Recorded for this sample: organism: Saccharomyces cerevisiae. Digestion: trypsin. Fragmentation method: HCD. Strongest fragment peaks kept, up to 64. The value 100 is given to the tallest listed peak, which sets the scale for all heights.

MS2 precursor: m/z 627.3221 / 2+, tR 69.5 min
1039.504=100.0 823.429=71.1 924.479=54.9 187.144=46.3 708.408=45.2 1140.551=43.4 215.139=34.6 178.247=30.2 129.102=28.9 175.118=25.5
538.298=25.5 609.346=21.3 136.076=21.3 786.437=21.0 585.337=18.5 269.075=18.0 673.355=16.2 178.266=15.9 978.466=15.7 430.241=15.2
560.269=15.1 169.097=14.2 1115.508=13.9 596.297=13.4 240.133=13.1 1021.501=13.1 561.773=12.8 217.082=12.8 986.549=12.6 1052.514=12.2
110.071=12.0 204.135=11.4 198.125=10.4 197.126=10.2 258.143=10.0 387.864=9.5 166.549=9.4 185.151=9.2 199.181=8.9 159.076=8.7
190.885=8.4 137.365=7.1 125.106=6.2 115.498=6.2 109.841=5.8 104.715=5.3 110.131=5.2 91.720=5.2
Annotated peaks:
y1 +R 175.118
y4 +TYV 538.298
y6 +GI 708.408
y7 +N(+0.98) 823.429
y8 +T 924.479
y9 +D 1039.504
y10 +T 1140.551
b2 +IT 215.139
y9-H2O 1021.501
y10-H2O++ 561.773
b2-H2O 197.126
a2 187.144
TD internal 217.082
immonium Y 136.076
Rank 1: ITDTN(+0.98)GITYVR (0.99)
Modified residues: deamidation on N5 | Precursor error: -0.2 ppm | Cleavages seen: 7 of 10 | Observed mass: 1252.630 Da | Order not fixed by the main ion series: G6-I7, T8-V10